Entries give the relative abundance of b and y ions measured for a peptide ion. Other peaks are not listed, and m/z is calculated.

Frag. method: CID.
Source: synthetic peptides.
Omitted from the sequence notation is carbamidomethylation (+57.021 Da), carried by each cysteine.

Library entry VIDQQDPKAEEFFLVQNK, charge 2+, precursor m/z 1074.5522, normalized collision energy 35
328.187	1	b(3)+
389.214	4	y(3)+
456.245	2	b(4)+
488.283	9	y(4)+
584.304	4	b(5)+
601.367	7	y(5)+
612.817	1	y(10)++
676.864	1	y(11)++
699.331	38	b(6)+
748.435	6	y(6)+
774.372	4	b(13)++
830.914	1	b(14)++
895.504	6	y(7)+
910.963	9	y(15)++
924.479	2	b(8)+
944.478	1	b(16)++
968.476	10	y(16)++
995.516	3	b(9)+
1001.499	1	b(17)++
1024.546	7	y(8)+
1025.018	7	y(17)++
1124.558	4	b(10)+
1153.589	5	y(9)+
1224.626	9	y(10)+
1253.601	4	b(11)+
1352.721	1	y(11)+
1400.669	3	b(12)+
1449.774	100	y(12)+
1547.738	7	b(13)+
1564.801	6	y(13)+
1660.822	5	b(14)+
1692.859	1	y(14)+
1759.890	7	b(15)+
1887.949	2	b(16)+
1935.945	1	y(16)+

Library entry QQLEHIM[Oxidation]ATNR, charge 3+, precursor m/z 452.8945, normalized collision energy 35
175.119	1	y(1)+
231.127	1	y(4)++
257.124	3	b(2)+
289.162	1	y(2)+
304.645	8	y(5)++
318.659	1	b(5)++
361.187	21	y(6)++
370.208	1	b(3)+
390.210	3	y(3)+
429.716	78	y(7)++
448.718	1	b(7)++
461.247	11	y(4)+
494.237	100	y(8)++
534.761	1	b(9)++
550.779	93	y(9)++
608.282	7	y(5)+
614.809	4	y(10)++
636.310	2	b(5)+
721.366	2	y(6)+
749.394	1	b(6)+
1100.552	1	y(9)+

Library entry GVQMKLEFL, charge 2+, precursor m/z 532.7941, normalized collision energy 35
157.097	2	b(2)+
279.170	37	y(2)+
285.156	14	b(3)+
325.200	1	y(5)++
329.191	1	b(6)++
393.713	1	b(7)++
408.213	4	y(3)+
416.196	8	b(4)+
454.749	100	y(7)++
467.247	24	b(8)++
504.283	9	y(8)++
521.297	7	y(4)+
544.291	4	b(5)+
649.392	13	y(5)+
657.375	7	b(6)+
780.432	30	y(6)+
786.418	49	b(7)+
908.491	12	y(7)+
933.486	30	b(8)+
1007.559	1	y(8)+

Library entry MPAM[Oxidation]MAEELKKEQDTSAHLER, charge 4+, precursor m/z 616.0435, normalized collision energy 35
175.119	1	y(1)+
185.440	1	y(4)+++
209.119	1	y(5)+++
209.126	1	y(3)++
229.101	1	b(2)+
238.129	1	y(6)+++
277.656	1	y(4)++
300.138	2	b(3)+
304.162	1	y(2)+
310.154	1	y(8)+++
313.174	1	y(5)++
407.214	10	y(7)++
417.246	3	y(3)+
426.208	1	b(11)+++
438.553	2	y(11)+++
447.173	1	b(4)+
469.222	2	b(12)+++
481.251	1	y(12)+++
518.946	8	y(13)+++
550.251	1	b(14)+++
554.305	4	y(4)+
561.960	5	y(14)+++
578.214	6	b(5)+
593.278	6	y(10)++
604.974	2	y(15)+++
625.342	3	y(5)+
628.653	2	y(16)+++
636.623	1	b(17)+++
638.809	2	b(11)++
649.251	1	b(6)+
657.326	5	y(11)++
672.334	1	y(17)+++
682.309	3	b(18)+++
703.330	2	b(12)++
712.374	3	y(6)+
720.004	2	b(19)+++
721.345	14	y(18)+++
721.373	14	y(12)++
745.024	30	y(19)+++
763.018	4	b(20)+++
767.359	1	b(13)++
777.375	100	y(20)+++
777.915	100	y(13)++
813.421	3	y(7)+
824.873	18	b(14)++
842.437	1	y(14)++
875.396	2	b(15)++
906.958	1	y(15)++
907.336	2	b(8)+
918.912	1	b(16)++
928.448	1	y(8)+
942.477	2	y(16)++
954.431	2	b(17)++
1020.420	1	b(9)+
1056.507	1	y(9)+
1081.514	1	y(18)++
1117.033	1	y(19)++
1148.515	1	b(10)+
1185.549	1	y(10)+
1276.610	1	b(11)+

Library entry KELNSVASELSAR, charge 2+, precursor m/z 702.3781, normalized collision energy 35
246.156	2	y(2)+
258.145	4	b(2)+
333.188	8	y(3)+
336.190	2	b(6)++
367.196	1	y(7)++
371.229	8	b(3)+
371.708	8	b(7)++
415.224	1	b(8)++
446.272	21	y(4)+
460.246	1	y(9)++
485.272	4	b(4)+
517.267	1	y(10)++
536.288	2	b(10)++
572.304	5	b(5)+
573.809	2	y(11)++
575.315	10	y(5)+
579.804	2	b(11)++
615.322	2	b(12)++
638.331	6	y(12)++
662.347	41	y(6)+
671.372	25	b(6)+
733.384	100	y(7)+
742.409	8	b(7)+
829.441	4	b(8)+
832.452	41	y(8)+
919.484	52	y(9)+
958.484	11	b(9)+
1033.527	40	y(10)+
1071.568	6	b(10)+
1146.611	52	y(11)+
1158.600	3	b(11)+
1229.637	4	b(12)+
1275.654	36	y(12)+

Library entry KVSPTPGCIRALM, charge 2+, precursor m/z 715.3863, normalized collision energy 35
228.171	5	b(2)+
263.142	1	y(2)+
305.682	1	b(6)++
315.203	10	b(3)+
334.180	1	y(3)+
334.192	1	b(7)++
382.201	1	y(6)++
410.712	1	y(7)++
412.255	2	b(4)+
414.208	1	b(8)++
459.238	19	y(8)++
470.750	1	b(9)++
490.281	7	y(4)+
509.762	9	y(9)++
513.303	11	b(5)+
548.800	5	b(10)++
558.289	13	y(10)++
584.319	6	b(11)++
601.805	26	y(11)++
603.365	8	y(5)+
610.356	2	b(6)+
640.861	28	b(12)++
651.339	7	y(12)++
667.377	2	b(7)+
763.395	5	y(6)+
820.417	8	y(7)+
827.408	2	b(8)+
917.470	100	y(8)+
940.492	4	b(9)+
1018.517	12	y(9)+
1096.593	1	b(10)+
1115.570	87	y(10)+
1167.630	1	b(11)+
1202.602	73	y(11)+
1280.714	1	b(12)+
1301.670	20	y(12)+

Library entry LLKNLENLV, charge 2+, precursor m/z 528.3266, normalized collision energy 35
227.175	17	b(2)+
231.170	11	y(2)+
235.160	1	b(4)++
345.213	9	y(3)+
355.270	5	b(3)+
356.224	4	b(6)++
413.245	23	b(7)++
415.243	1	y(7)++
469.787	100	b(8)++
471.785	4	y(8)++
474.256	13	y(4)+
582.397	24	b(5)+
587.340	2	y(5)+
701.383	10	y(6)+
711.440	36	b(6)+
825.483	44	b(7)+
829.478	54	y(7)+
938.567	22	b(8)+
942.562	3	y(8)+

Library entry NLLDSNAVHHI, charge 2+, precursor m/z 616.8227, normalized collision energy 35
228.134	22	b(2)+
269.161	13	y(2)+
341.218	33	b(3)+
389.204	5	y(7)++
406.220	29	y(3)+
446.717	5	y(8)++
456.245	37	b(4)+
503.259	73	y(9)++
505.288	17	y(4)+
543.277	10	b(5)+
551.275	29	b(10)++
559.801	12	y(10)++
576.325	17	y(5)+
657.320	3	b(6)+
690.368	11	y(6)+
728.357	11	b(7)+
777.400	39	y(7)+
827.426	10	b(8)+
892.427	100	y(8)+
964.485	6	b(9)+
1005.511	77	y(9)+
1101.544	3	b(10)+
1118.595	1	y(10)+

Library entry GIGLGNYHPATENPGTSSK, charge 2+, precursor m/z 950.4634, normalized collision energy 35
321.177	2	y(3)+
341.218	1	b(4)+
398.240	1	b(5)+
422.225	2	y(4)+
479.246	2	y(5)+
496.238	1	y(10)++
512.283	2	b(6)+
576.299	22	y(6)+
613.294	1	y(12)++
662.818	1	b(13)++
675.346	1	b(7)+
690.342	12	y(7)+
739.855	3	b(15)++
751.847	6	y(14)++
780.358	7	y(15)++
790.379	1	b(16)++
812.405	56	b(8)+
819.384	6	y(8)+
833.895	1	b(17)++
836.900	8	y(16)++
865.411	20	y(17)++
877.411	4	b(18)++
909.458	9	b(9)+
920.432	14	y(9)+
921.953	3	y(18)++
980.495	4	b(10)+
991.469	5	y(10)+
1081.542	3	b(11)+
1088.522	100	y(11)+
1210.585	12	b(12)+
1225.581	26	y(12)+
1324.628	28	b(13)+
1388.644	8	y(13)+
1421.681	1	b(14)+
1478.702	2	b(15)+
1502.687	3	y(14)+
1559.708	3	y(15)+
1579.750	4	b(16)+
1666.782	1	b(17)+
1729.814	1	y(17)+
1753.814	1	b(18)+